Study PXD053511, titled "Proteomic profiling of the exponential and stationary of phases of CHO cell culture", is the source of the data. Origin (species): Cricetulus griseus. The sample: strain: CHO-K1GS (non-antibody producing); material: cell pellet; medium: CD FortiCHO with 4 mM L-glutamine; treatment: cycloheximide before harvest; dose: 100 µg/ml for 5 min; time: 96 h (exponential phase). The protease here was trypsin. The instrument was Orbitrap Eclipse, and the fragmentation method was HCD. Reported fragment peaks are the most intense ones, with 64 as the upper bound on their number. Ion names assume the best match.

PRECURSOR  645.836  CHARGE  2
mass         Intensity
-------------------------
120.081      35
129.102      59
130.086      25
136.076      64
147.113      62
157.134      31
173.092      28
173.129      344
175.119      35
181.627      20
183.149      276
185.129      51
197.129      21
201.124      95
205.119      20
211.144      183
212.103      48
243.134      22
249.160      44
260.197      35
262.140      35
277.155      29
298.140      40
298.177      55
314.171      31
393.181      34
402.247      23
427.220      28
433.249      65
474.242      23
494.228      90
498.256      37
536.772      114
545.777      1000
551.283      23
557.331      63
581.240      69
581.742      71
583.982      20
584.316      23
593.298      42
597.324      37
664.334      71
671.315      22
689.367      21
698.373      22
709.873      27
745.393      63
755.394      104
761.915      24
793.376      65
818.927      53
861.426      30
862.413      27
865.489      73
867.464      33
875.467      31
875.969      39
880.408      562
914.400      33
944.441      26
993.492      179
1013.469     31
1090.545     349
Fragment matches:
  147.113 y1 +K
  262.140 y2 +D
  393.181 y3 +M
  494.228 y4 +T
  593.298 y5 +V
  664.334 y6 +A
  793.376 y7 +E
  880.408 y8 +S
  993.492 y9 +L
  1090.545 y10 +P
  545.777 y10++
  201.124 b2 +SI
  298.177 b3 +P
  698.373 b7
  129.102 y1-H2O
  130.086 y1-NH3
  536.772 y10-H2O++
  173.129 a2
  183.149 int(IP-CO)
  211.144 int(IP)
  427.220 int(PLSE)
  498.256 int(PLSEA)
  597.324 int(PLSEAV)
Top candidate: SIPLSEAVTMDK
Est. probability: 0.99
Formula: C55H95N13O20S; Intensity explained: 71%; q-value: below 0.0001; Order not fixed by the main ion series: S1-I2